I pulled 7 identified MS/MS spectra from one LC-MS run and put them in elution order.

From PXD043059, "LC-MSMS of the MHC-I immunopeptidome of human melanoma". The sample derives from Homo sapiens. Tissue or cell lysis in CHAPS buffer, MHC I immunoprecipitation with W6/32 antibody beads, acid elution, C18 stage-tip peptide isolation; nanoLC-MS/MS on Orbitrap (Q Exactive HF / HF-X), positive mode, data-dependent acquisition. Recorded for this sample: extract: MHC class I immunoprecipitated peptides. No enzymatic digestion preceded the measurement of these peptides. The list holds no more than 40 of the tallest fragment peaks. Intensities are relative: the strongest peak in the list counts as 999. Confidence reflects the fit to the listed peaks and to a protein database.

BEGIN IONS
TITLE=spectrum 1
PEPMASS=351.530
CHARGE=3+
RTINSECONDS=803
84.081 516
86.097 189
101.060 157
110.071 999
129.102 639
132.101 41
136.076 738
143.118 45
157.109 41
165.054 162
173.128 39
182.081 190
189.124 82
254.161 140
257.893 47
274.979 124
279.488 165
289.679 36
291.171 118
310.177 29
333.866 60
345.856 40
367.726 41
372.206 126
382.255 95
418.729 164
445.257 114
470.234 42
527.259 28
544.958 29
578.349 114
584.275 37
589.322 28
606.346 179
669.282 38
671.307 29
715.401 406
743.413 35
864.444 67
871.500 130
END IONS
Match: HQRALHKY, 90%
Chemical formula: C47H73N17O11 | Calculated mass: 1051.5675 Da | Backbone bonds with an ion: 3 of 7
Fragment assignments: 84.08 (Imm-K-17), 86.10 (Imm-L/I), 110.07 (Imm-H), 136.08 (Imm-Y), 182.08 (y1), 310.18 (y2), 345.86 (prec-17^3+), 372.21 (b6^2+), 578.35 (a5), 589.32 (b5-17), 606.35 (b5), 743.41 (b6), 871.50 (b7)
Probably co-isolated: RPKSGGSGHAV, charge 3, m/z 351.52; its peaks: 189.12 (y2), 254.16 (b2), 382.26 (b3), 470.23 (y5), 527.26 (y6), 584.28 (y7), 671.31 (y8), 864.44 (b9)

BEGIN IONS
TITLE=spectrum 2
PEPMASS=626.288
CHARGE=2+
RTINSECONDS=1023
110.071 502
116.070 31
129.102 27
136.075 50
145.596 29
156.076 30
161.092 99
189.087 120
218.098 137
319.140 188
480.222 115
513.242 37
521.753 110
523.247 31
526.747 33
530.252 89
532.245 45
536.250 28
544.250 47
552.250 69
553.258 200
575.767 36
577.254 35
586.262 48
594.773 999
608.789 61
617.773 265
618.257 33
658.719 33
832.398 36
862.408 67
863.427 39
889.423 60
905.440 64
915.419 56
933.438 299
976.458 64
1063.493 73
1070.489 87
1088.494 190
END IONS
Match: TSSNSQRATHY, 99%
Chemical formula: C50H78N18O20 | Calculated mass: 1250.5640 Da | Backbone bonds with an ion: 7 of 10
Fragment assignments: 110.07 (Imm-H), 136.08 (Imm-Y), 161.09 (a2), 189.09 (b2), 319.14 (y2), 480.22 (y8-17^2+), 523.25 (y9-18^2+), 526.75 (b10-18^2+), 532.25 (y9^2+), 575.77 (y10^2+), 617.77 (prec-17^2+), 832.40 (b8), 862.41 (y7), 905.44 (a9), 915.42 (b9-18), 933.44 (b9), 976.46 (y8), 1063.49 (y9), 1070.49 (b10)

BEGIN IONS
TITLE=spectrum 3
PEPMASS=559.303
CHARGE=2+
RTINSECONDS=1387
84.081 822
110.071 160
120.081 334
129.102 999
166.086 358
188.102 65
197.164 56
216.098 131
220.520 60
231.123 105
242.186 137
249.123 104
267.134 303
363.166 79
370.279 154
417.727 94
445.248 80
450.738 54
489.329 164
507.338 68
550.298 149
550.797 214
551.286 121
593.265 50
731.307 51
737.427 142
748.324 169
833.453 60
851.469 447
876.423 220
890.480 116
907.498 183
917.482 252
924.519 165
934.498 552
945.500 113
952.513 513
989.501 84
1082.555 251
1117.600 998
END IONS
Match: KLKHTENTF, 99%
Chemical formula: C50H80N14O15 | Calculated mass: 1116.5928 Da | Backbone bonds with an ion: 7 of 8
Fragment assignments: 84.08 (Imm-K-17), 110.07 (Imm-H), 120.08 (Imm-F), 166.09 (y1), 188.10 (int(NT-28)), 216.10 (int(NT)), 242.19 (b2), 249.12 (y2-18), 267.13 (y2), 363.17 (y3-18), 370.28 (b3), 417.73 (b7-17^2+), 489.33 (b4-18), 507.34 (b4), 550.30 (prec-18^2+), 737.43 (b6), 748.32 (y6), 833.45 (b7-18), 851.47 (b7), 876.42 (y7), 924.52 (a8), 934.50 (b8-18), 952.51 (b8), 989.50 (y8), 1117.60 (prec)

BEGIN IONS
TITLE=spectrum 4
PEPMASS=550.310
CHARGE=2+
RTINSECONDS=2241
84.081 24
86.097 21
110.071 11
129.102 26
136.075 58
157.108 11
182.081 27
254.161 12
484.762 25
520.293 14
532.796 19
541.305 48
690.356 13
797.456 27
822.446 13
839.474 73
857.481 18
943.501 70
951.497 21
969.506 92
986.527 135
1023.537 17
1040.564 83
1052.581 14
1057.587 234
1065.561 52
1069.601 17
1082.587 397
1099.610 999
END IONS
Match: RPRSWREL, 90%
Chemical formula: C48H78N18O12 | Calculated mass: 1098.6047 Da | Backbone bonds with an ion: 5 of 7
Fragment assignments: 86.10 (Imm-L/I), 254.16 (b2), 484.76 (b7^2+), 541.31 (prec-18^2+), 690.36 (y5), 822.45 (b6-17), 839.47 (b6), 943.50 (y7), 951.50 (b7-17), 1099.61 (prec)

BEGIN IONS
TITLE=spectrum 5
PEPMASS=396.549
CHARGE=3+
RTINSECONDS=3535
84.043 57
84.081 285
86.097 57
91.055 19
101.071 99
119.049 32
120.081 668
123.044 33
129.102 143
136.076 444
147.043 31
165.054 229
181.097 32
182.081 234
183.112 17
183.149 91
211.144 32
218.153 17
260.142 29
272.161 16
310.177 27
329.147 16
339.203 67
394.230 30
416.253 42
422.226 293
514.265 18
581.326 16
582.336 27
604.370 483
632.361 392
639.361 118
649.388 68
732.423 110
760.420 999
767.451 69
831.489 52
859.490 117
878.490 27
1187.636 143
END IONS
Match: RQHPIQVFY, 99%
Chemical formula: C56H82N16O13 | Calculated mass: 1186.6247 Da | Backbone bonds with an ion: 6 of 8
Fragment assignments: 84.04 (Imm-Q-17), 86.10 (Imm-L/I), 101.07 (Imm-Q), 120.08 (Imm-F), 136.08 (Imm-Y), 182.08 (y1), 183.15 (int(PI-28)), 211.14 (int(PI)), 260.14 (b4^2+), 329.15 (y2), 339.20 (int(PIQ)), 394.23 (a3), 422.23 (b3), 604.37 (a5), 632.36 (b5), 732.42 (a6), 760.42 (b6), 831.49 (a7), 859.49 (b7), 1187.64 (prec)

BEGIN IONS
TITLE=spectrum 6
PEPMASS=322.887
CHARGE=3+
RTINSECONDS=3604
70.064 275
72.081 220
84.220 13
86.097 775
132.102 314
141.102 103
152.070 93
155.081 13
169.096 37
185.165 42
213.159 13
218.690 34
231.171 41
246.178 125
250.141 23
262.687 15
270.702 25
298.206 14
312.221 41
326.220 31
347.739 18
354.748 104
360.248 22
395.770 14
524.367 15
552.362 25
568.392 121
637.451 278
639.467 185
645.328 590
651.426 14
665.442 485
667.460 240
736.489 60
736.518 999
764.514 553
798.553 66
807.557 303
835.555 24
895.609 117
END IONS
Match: APGKRILVL, 95%
Chemical formula: C45H83N13O10 | Calculated mass: 965.6386 Da | Backbone bonds with an ion: 4 of 8
Fragment assignments: 70.06 (Imm-P), 72.08 (Imm-V), 86.10 (Imm-L/I), 132.10 (y1), 141.10 (a2), 169.10 (b2), 213.16 (y2-18), 231.17 (y2), 552.36 (int(PGKRI)), 665.44 (int(PGKRIL)), 736.49 (b7), 798.55 (y7), 807.56 (a8), 835.56 (b8), 895.61 (y8)

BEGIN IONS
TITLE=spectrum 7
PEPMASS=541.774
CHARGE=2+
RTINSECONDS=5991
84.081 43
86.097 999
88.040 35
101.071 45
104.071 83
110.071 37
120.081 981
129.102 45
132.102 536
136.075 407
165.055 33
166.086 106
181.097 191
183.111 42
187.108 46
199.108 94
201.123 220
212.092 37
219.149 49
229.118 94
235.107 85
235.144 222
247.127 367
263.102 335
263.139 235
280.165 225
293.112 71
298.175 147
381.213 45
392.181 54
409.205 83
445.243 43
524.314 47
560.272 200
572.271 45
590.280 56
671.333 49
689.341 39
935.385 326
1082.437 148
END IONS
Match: VYEPTVFDL, 99%
Chemical formula: C52H75N9O16 | Calculated mass: 1081.5332 Da | Backbone bonds with an ion: 6 of 8
Fragment assignments: 86.10 (Imm-L/I), 88.04 (Imm-D), 120.08 (Imm-F), 132.10 (y1), 136.08 (Imm-Y), 181.10 (int(PT-18)), 183.11 (int(TV-18)), 199.11 (int(PT)), 201.12 (int(TV)), 229.12 (y2-18), 235.11 (int(FD-28)), 235.14 (a2), 247.13 (y2), 263.10 (int(FD)), 263.14 (b2), 280.17 (int(PTV-18)), 293.11 (int(YE)), 298.18 (int(PTV)), 392.18 (b3), 445.24 (int(PTVF)), 560.27 (int(PTVFD)), 572.27 (b5-18), 590.28 (b5), 671.33 (b6-18), 689.34 (b6)